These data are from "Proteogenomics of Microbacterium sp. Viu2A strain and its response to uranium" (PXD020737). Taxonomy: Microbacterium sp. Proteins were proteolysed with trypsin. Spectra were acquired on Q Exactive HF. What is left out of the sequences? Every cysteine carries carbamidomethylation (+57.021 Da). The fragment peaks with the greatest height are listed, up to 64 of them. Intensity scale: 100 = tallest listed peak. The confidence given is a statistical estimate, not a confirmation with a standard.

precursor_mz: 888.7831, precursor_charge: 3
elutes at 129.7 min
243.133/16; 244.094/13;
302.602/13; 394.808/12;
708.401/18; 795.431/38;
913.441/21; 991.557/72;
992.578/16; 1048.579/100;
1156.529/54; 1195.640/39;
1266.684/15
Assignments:
1048.579,y10
991.557,y9
1156.529,b11
1195.640,y11
795.431,y7
913.441,b9
708.401,y6
243.133,internal EI
1266.684,y12
244.094,internal NE
Ranked matches: {"FPDAQSPAVNEIEAFGPVSSIIGYR": 0.90}
Modifications: none; Cleavages seen: 8 of 24; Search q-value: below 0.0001; Source protein: Phenylacetic acid degradation bifunctional protein PaaZ (paaZ, A0AAD3X1Q4); Precursor neutral mass: 2663.327 Da